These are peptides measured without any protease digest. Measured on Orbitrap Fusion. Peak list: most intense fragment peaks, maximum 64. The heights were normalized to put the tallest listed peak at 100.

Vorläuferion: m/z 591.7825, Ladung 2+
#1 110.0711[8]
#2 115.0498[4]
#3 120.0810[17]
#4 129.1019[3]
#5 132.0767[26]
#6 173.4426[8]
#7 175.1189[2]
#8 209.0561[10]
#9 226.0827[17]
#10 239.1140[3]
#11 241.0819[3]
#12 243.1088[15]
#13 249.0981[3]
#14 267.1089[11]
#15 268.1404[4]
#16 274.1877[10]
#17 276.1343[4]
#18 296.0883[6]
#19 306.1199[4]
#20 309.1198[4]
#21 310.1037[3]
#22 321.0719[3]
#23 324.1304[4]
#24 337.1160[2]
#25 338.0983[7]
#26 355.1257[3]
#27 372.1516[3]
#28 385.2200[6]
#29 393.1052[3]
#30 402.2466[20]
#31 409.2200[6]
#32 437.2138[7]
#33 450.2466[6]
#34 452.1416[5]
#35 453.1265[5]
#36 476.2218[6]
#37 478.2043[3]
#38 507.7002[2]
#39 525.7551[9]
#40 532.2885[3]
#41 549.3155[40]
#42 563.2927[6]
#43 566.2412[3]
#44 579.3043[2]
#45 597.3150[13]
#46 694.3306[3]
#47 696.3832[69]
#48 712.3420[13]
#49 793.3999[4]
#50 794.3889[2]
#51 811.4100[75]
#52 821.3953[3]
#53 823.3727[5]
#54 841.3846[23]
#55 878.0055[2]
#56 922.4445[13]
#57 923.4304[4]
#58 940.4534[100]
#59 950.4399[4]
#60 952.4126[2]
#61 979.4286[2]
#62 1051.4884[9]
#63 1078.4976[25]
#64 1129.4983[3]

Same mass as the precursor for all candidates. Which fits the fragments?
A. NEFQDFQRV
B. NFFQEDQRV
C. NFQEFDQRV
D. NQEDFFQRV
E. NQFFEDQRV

D - NQEDFFQRV.

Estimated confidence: 0.99
Explained peaks: 274.1877 [y2] | 402.2466 [y3] | 549.3155 [y4] | 696.3832 [y5] | 811.4100 [y6] | 940.4534 [y7] | 243.1088 [b2] | 372.1516 [b3] | 385.2200 [y3-NH3] | 532.2885 [y4-NH3] | 793.3999 [y6-H2O] | 794.3889 [y6-NH3] | 922.4445 [y7-H2O] | 923.4304 [y7-NH3] | 1051.4884 [y8-NH3] | 525.7551 [y8-H2O^2] | 226.0827 [b2-NH3] | 355.1257 [b3-NH3] | 276.1343 [int FQ] | 579.3043 [int FFQR] | 120.0810 [imm. F]